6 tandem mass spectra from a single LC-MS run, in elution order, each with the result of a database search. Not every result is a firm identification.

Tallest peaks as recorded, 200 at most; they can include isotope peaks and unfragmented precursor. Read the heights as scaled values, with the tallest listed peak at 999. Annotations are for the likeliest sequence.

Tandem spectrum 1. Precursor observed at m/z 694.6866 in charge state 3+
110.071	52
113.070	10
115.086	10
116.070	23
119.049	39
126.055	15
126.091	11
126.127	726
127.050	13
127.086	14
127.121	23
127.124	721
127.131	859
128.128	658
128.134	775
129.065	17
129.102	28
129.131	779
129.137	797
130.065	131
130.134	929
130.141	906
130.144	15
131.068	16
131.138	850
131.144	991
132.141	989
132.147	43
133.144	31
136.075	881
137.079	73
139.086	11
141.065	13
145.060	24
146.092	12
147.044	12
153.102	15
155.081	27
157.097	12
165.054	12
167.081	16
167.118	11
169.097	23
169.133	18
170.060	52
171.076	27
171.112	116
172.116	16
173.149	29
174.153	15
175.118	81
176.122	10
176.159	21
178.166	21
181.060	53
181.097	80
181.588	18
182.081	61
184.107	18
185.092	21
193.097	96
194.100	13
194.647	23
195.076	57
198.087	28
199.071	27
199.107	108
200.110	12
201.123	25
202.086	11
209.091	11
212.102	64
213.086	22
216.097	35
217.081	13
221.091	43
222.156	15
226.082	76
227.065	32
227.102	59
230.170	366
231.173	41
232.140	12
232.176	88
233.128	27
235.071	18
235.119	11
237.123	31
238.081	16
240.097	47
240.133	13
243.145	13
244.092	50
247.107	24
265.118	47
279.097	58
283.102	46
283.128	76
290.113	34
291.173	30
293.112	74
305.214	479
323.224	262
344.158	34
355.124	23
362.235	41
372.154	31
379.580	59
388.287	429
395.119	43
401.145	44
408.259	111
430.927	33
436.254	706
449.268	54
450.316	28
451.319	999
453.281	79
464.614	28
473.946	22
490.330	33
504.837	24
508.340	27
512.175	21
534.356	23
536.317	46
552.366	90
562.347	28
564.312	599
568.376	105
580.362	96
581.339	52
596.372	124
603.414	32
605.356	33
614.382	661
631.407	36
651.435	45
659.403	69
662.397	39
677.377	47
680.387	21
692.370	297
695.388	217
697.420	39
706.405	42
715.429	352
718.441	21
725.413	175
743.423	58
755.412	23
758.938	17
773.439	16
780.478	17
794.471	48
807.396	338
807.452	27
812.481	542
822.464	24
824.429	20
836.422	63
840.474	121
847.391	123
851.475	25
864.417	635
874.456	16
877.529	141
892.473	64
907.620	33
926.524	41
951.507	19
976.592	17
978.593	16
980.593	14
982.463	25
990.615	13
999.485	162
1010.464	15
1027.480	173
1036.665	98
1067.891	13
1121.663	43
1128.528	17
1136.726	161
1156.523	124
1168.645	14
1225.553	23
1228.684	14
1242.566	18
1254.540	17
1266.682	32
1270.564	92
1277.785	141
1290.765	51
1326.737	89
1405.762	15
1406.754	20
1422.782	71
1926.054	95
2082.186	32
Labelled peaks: 451.319 y1, 131.144 reporter, 132.141 reporter, 130.134 reporter, 130.141 reporter, 136.075 Imm-Y, 127.131 reporter, 131.138 reporter, 129.137 reporter, 129.131 reporter, 128.134 reporter, 126.127 reporter, 127.124 reporter, 436.254 b1, 614.382 y2, 128.128 reporter, 864.417 b5, 564.312 b2, 812.481 y4, 305.214 cleaved tag, 715.429 y3, 807.396 b4, 692.370 b3, 1027.480 b6, 999.485 a6, 596.372 y2-H2O, 1156.523 b7, 847.391 b5-NH3, 171.112 int(PT-CO), 408.259 a1, 199.107 int(PT), 193.097 int(GY-CO), 1270.564 b8, 181.097 int(PT-H2O), 293.112 int(YE), 137.079 Imm-Y isotope, 212.102 int(NP), 836.422 a5, 244.092 int(QN(deam)), 794.471 y4-H2O, 265.118 int(TY), 536.317 a2, 132.147 reporter, 221.091 int(GY), 926.524 y5, 697.420 y3-H2O, 216.097 int(QN(deam)-CO), 133.144 reporter, 237.123 int(TY-CO), 247.107 int(TY-H2O), 127.121 reporter, 184.107 int(NP-CO), 1242.566 a8, 1128.528 a7, 172.116 int(PT-CO) isotope, 130.144 reporter, 194.100 int(GY-CO) isotope, 200.110 int(PT) isotope
Putative peptide: (tmtpro)-MQQN(deam)GYENPTYK(tmtpro) - 0.99

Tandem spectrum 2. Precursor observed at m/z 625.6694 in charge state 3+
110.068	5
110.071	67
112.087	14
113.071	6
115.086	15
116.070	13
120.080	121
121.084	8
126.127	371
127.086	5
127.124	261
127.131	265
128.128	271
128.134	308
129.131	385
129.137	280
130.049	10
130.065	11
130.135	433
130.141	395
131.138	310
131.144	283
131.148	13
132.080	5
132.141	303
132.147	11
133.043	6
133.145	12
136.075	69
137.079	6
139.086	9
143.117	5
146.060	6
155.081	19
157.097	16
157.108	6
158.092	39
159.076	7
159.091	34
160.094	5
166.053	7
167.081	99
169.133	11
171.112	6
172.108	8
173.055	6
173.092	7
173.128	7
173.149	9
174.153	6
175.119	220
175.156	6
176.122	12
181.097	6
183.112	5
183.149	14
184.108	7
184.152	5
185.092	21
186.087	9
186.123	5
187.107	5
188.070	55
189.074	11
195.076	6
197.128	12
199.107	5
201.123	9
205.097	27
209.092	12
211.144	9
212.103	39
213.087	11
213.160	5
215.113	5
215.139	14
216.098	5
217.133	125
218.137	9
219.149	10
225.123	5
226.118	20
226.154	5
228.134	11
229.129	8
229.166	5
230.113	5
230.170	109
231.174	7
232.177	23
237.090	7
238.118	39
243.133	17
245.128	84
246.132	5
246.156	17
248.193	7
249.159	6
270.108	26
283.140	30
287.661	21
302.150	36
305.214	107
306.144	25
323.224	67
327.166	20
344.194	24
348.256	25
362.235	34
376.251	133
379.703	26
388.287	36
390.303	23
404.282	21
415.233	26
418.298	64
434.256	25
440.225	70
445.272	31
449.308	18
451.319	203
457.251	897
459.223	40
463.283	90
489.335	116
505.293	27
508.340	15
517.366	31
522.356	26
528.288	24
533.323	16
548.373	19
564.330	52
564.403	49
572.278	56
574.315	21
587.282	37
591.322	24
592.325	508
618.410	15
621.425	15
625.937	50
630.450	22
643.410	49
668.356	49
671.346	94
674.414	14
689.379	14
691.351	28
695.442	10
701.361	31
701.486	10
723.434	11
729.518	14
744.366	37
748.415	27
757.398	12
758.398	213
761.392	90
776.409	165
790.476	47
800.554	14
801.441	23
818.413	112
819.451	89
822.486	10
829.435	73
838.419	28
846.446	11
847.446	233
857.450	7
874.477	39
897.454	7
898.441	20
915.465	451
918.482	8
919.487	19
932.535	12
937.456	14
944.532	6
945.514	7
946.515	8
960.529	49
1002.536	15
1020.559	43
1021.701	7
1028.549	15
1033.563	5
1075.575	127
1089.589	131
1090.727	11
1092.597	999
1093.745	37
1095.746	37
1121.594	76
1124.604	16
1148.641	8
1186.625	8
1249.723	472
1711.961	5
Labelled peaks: 457.251 y4, 592.325 b3, 915.465 y8, 130.135 reporter, 130.141 reporter, 129.131 reporter, 126.127 reporter, 131.138 reporter, 128.134 reporter, 132.141 reporter, 131.144 reporter, 129.137 reporter, 128.128 reporter, 127.131 reporter, 127.124 reporter, 847.446 b6, 175.119 y1, 758.398 b5-H2O, 776.409 b5, 217.133 int(PF-CO), 120.080 Imm-F, 818.413 y7, 305.214 cleaved tag, 167.081 int(PS-H2O), 671.346 y6, 463.283 b2, 819.451 a6, 245.128 int(PF), 829.435 b6-H2O, 440.225 y4-NH3, 572.278 y5, 564.330 a3, 960.529 b7, 459.223 int(PFVD), 158.092 y1-NH3, 212.103 int(PN), 362.235 b1, 445.272 b2-H2O, 283.140 int(PNA), 748.415 a5, 344.194 int(PFV), 574.315 b3-H2O, 185.092 int(PS), 898.441 y8-NH3, 246.156 y2, 157.097 int(PS-CO), 1028.549 y9, 183.149 int(LP-CO), 689.379 b4, 112.087 Imm-R-NH3, 131.148 reporter, 133.145 reporter, 176.122 y1 isotope, 932.535 a7, 213.087 int(DP), 132.147 reporter, 218.137 int(PF-CO) isotope, 186.087 int(NA), 211.144 int(LP), 121.084 Imm-F isotope, 1186.625 y11, 229.129 y4^2+, 159.076 int(SA), 897.454 y8-H2O, 184.108 int(PN-CO), 157.108 y1-H2O, 246.132 int(PF) isotope, 184.152 int(LP-CO) isotope
Putative peptide: (tmtpro)-GTEPSALPFVDPNAR - 0.99

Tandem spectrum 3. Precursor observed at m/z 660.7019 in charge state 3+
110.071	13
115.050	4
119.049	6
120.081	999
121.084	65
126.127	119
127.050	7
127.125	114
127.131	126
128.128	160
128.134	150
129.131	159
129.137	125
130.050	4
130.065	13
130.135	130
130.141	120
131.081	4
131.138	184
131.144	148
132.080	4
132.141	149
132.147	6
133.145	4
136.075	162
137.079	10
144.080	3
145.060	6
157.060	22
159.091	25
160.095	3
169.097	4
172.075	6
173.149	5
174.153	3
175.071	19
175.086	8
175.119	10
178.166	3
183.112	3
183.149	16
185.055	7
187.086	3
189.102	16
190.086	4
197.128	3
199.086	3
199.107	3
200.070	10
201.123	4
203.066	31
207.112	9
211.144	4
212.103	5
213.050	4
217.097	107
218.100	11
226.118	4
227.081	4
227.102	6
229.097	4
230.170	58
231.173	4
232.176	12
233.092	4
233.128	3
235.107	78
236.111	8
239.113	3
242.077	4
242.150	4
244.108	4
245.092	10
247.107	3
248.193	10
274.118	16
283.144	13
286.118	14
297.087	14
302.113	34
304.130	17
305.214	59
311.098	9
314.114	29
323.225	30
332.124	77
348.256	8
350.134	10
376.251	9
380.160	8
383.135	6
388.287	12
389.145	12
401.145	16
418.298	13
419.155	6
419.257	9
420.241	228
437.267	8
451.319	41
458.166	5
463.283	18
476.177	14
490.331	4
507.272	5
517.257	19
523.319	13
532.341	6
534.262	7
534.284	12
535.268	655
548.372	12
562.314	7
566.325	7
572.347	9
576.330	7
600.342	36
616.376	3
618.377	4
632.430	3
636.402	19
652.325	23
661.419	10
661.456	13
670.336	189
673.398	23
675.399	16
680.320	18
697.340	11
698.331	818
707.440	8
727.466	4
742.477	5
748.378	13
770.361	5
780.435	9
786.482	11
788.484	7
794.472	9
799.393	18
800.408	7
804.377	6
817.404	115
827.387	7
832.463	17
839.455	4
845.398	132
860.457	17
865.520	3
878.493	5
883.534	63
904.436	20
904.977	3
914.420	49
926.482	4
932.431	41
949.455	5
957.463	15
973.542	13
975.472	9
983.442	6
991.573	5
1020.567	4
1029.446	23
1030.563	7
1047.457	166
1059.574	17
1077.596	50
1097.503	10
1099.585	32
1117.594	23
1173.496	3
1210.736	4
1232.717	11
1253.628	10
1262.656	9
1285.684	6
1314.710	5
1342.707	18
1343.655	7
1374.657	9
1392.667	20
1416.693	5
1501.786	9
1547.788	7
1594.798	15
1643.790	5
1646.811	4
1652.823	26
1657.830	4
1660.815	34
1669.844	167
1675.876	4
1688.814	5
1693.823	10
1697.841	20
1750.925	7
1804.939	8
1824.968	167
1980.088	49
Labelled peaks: no assignments
Putative peptide: no reliable match

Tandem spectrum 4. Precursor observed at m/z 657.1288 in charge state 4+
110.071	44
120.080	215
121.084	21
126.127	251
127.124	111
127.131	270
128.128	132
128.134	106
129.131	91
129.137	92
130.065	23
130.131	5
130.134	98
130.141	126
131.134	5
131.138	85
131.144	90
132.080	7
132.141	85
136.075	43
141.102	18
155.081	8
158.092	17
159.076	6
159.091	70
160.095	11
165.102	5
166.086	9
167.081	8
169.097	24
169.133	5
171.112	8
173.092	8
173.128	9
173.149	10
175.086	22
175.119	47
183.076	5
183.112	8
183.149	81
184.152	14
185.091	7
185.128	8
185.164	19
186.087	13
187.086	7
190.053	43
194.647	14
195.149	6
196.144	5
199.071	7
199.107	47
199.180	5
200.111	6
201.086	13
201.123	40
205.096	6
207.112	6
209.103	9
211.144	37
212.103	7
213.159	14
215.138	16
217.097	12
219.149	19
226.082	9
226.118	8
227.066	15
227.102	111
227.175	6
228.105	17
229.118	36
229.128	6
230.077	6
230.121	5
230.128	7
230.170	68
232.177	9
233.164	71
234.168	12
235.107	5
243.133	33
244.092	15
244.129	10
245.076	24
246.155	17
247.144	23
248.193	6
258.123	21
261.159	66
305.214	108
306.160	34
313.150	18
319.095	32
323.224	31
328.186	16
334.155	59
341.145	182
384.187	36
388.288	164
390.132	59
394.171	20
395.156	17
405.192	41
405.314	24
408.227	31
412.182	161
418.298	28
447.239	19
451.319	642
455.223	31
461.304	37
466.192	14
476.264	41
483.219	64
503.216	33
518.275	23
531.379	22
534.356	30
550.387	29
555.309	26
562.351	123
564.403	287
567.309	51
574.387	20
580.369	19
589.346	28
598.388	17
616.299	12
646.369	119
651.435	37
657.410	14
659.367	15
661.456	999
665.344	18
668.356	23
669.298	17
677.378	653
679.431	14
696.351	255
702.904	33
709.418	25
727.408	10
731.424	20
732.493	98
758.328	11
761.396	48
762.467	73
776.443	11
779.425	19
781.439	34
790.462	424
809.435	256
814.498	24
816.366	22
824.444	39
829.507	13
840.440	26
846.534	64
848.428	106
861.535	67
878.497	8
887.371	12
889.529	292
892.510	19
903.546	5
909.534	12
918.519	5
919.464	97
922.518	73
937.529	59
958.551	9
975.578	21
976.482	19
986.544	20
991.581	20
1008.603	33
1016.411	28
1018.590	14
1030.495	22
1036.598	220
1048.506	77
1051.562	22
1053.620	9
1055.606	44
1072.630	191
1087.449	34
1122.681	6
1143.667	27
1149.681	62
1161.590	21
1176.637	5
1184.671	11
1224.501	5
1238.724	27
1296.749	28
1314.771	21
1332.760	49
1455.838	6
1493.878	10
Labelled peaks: 661.456 y3, 677.378 b3, 451.319 y1, 790.462 b4, 889.529 b5, 564.403 y2, 127.131 reporter, 126.127 reporter, 1036.598 b6, 120.080 Imm-F, 1072.630 y7, 341.145 int(PEN), 412.182 int(APEN), 128.128 reporter, 130.141 reporter, 562.351 b2, 127.124 reporter, 227.102 int(PE), 305.214 cleaved tag, 128.134 reporter, 130.134 reporter, 732.493 y4, 129.137 reporter, 129.131 reporter, 131.144 reporter, 131.138 reporter, 132.141 reporter, 183.149 int(PL-CO), 762.467 a4, 233.164 int(FI-CO), 159.091 Imm-W, 861.535 a5, 261.159 int(FI), 846.534 y5, 1149.681 b7, 334.155 int(FW), 199.107 int(PE-CO), 1055.606 y7-NH3, 405.192 int(FWA), 201.123 int(DL-CO), 211.144 int(PL), 229.118 int(DL), 306.160 int(FW-CO), 1008.603 a6, 408.227 int(FIF), 534.356 a2, 1296.749 b8, 1143.667 y8, 169.097 int(AP), 405.314 a1, 245.076 int(ED), 518.275 int(IFWA), 247.144 int(VF), 975.578 y6, 258.123 int(WA), 121.084 Imm-F isotope, 447.239 int(IFW), 185.164 int(LV-CO), 219.149 int(VF-CO), 141.102 int(AP-CO), 158.092 int(NA-CO), 228.105 int(PE) isotope, 328.186 int(DLV), 244.092 int(EN), 659.367 b3-H2O, 227.066 int(ED-H2O), 1018.590 b6-H2O, 213.159 int(LV), 184.152 int(PL-CO) isotope, 829.507 y5-NH3, 186.087 int(NA), 234.168 int(FI-CO) isotope, 160.095 Imm-W isotope, 958.551 y6-NH3, 226.082 int(EN-H2O), 230.128 int(WA-CO), 200.111 int(PE-CO) isotope, 131.134 reporter, 130.131 reporter, 918.519 y13^2+, 230.121 int(DL) isotope
Putative peptide: K(tmtpro)EDLVFIFWAPENAPLK(tmtpro) - 0.99

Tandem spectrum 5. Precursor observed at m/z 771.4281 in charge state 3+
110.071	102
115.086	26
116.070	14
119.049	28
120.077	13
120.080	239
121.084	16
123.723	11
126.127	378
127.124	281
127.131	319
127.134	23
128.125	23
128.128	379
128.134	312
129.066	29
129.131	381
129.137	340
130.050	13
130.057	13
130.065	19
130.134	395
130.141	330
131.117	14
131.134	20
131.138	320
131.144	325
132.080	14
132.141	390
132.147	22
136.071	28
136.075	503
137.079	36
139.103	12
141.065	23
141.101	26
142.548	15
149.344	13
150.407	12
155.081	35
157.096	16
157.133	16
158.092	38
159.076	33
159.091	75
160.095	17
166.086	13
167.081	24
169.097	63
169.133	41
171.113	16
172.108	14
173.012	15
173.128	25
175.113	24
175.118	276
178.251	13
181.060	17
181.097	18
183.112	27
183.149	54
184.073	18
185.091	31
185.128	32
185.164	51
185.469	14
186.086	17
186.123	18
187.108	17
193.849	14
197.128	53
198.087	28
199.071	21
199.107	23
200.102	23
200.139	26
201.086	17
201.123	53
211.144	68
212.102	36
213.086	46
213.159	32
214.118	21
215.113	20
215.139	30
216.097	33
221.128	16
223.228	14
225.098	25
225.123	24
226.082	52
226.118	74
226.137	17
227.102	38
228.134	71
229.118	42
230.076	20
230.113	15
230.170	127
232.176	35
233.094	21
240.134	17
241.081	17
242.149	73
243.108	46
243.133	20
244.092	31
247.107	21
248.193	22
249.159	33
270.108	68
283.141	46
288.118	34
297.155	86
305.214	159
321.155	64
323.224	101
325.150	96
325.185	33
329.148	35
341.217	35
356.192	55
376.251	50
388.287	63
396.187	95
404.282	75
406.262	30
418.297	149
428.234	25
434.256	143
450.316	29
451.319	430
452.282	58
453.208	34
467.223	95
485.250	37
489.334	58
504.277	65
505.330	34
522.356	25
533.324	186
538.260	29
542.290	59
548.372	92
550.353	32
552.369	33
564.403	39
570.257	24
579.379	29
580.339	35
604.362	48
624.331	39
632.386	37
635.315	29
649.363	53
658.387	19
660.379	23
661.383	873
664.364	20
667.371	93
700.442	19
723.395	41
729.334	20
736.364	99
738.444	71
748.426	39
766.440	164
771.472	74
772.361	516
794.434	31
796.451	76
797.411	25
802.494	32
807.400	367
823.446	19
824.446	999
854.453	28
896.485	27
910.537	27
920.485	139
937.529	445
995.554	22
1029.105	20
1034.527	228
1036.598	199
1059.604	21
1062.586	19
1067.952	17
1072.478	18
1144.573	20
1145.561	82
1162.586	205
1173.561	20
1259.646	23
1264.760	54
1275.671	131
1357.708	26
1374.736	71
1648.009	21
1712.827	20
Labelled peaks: 824.446 b4, 661.383 b3, 136.075 Imm-Y, 937.529 b5, 130.134 reporter, 132.141 reporter, 129.131 reporter, 128.128 reporter, 126.127 reporter, 807.400 y7, 129.137 reporter, 130.141 reporter, 131.144 reporter, 131.138 reporter, 127.131 reporter, 128.134 reporter, 127.124 reporter, 175.118 y1, 1034.527 y9, 1162.586 y10, 1036.598 b6, 533.324 b2, 305.214 cleaved tag, 434.256 b1, 920.485 y8, 1275.671 y11, 736.364 y6, 1145.561 y10-NH3, 796.451 a4, 242.149 int(LQ), 228.134 int(VQ), 1374.736 y12, 504.277 y4, 356.192 int(LQN), 201.123 int(SI), 185.164 int(IV-CO), 243.108 int(QN), 158.092 y1-NH3, 137.079 Imm-Y isotope, 341.217 int(VLQ), 505.330 a2, 213.159 int(IV), 185.128 int(IA), 406.262 a1, 215.139 int(IE-CO), 635.315 y5, 183.112 int(SI-H2O), 200.139 int(VQ-CO), 1357.708 y12-NH3, 173.128 int(SI-CO), 225.123 int(IE-H2O), 127.134 reporter, 128.125 reporter, 132.147 reporter, 233.094 int(TM), 1144.573 y10-H2O, 131.134 reporter, 243.133 int(IE), 215.113 int(QN-CO), 157.133 int(IA-CO)
Putative peptide: (tmtpro)-EVQYIVLQNIATMSIER at M+1 - 0.99

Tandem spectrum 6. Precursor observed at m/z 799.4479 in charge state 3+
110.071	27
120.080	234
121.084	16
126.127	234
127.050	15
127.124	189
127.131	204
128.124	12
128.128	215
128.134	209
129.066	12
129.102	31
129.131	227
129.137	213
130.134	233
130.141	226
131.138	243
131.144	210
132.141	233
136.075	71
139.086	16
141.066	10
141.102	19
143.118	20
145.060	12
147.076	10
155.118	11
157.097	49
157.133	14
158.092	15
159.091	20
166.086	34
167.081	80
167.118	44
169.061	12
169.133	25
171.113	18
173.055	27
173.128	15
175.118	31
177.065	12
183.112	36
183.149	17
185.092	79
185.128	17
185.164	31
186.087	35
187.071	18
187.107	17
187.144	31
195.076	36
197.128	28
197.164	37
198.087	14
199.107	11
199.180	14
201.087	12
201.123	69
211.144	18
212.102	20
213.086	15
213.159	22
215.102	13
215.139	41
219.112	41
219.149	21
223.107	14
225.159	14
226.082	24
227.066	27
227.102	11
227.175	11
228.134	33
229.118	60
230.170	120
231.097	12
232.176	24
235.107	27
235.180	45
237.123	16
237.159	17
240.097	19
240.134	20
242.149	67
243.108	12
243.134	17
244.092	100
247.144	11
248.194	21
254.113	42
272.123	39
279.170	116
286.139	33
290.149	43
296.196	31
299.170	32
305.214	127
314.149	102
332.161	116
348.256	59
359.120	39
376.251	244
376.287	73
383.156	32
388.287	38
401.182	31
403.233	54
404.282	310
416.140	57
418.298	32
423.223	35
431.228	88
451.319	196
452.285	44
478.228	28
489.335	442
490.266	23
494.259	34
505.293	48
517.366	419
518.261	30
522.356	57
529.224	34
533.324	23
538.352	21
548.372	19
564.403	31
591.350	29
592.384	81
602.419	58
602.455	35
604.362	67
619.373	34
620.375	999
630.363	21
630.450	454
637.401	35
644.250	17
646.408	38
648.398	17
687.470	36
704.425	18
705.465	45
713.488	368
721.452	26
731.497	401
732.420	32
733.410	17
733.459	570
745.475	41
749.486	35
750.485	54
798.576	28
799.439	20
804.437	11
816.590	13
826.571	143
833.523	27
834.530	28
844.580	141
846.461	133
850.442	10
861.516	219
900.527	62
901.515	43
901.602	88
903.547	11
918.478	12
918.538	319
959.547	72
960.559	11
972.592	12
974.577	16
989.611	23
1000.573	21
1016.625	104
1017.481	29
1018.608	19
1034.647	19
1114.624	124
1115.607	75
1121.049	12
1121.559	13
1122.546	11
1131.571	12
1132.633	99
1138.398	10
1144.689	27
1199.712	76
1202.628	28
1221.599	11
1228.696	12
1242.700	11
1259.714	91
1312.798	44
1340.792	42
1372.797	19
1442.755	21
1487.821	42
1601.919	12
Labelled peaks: 630.450 b3, 517.366 b2, 731.497 b4, 713.488 b4-H2O, 404.282 b1, 131.138 reporter, 120.080 Imm-F, 126.127 reporter, 130.134 reporter, 132.141 reporter, 129.131 reporter, 130.141 reporter, 128.128 reporter, 129.137 reporter, 131.144 reporter, 128.134 reporter, 127.131 reporter, 127.124 reporter, 826.571 b5-H2O, 844.580 b5, 305.214 cleaved tag, 332.161 int(PSF), 279.170 y2, 1016.625 b7, 314.149 int(PSF-H2O), 1259.714 b9, 431.228 int(PSFV), 901.602 b6, 376.287 a1, 416.140 int(GDQD), 1487.821 b11, 254.113 int(SPS-H2O), 359.120 int(DQD), 272.123 int(SPS), 602.455 a3, 166.086 y1, 286.139 int(LGD), 1144.689 b8, 1372.797 b10, 121.084 Imm-F isotope, 816.590 a5, 128.124 reporter
Putative peptide: (tmtpro)-VLITLGDQDIDLSPSFVIF - 0.99

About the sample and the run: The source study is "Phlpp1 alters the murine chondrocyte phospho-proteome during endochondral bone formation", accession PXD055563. The sample was obtained from Mus musculus. Conditions of this sample: material: chondrocytes; extract: total protein (unenriched); fraction: 12. Protease: trypsin. Note that the instrument was Orbitrap Fusion Lumos.